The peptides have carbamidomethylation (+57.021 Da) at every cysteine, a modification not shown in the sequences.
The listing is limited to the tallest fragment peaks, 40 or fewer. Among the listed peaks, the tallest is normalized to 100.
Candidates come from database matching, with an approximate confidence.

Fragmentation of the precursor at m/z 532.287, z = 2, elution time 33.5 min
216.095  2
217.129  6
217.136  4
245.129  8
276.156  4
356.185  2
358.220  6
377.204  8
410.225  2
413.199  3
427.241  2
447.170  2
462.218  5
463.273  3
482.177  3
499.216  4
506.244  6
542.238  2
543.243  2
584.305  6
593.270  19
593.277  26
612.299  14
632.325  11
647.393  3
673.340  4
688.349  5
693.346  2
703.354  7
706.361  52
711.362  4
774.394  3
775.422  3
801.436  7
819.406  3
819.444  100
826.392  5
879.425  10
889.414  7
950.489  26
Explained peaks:
- 276.156: y2
- 377.204: y3
- 506.244: y4
- 593.277: y5
- 706.361: y6
- 819.444: y7
- 410.225: y7++
- 950.489: y8
- 245.129: b2
- 358.220: b3
- 688.349: y6-H2O
- 801.436: y7-H2O
- 217.136: a2
- 447.170: internal SETE
Candidate: LMLLSETEK - very strong
Mods: none
Molecular formula: C46H82N10O16S
Calculated mass: 1062.5631 Da
Matched intensity: 66%
Backbone bonds with an ion: 7 of 8
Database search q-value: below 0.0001
Protein's organism: Caulobacter vibrioides
Neutral mass: 1062.559 Da

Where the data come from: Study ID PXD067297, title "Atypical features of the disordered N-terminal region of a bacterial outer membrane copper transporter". The sample material stems from Caulobacter vibrioides NA1000. Sample conditions: strain: NA1000; medium: PYE. Proteins were cut into peptides with trypsin. Note that the instrument was timsTOF Pro.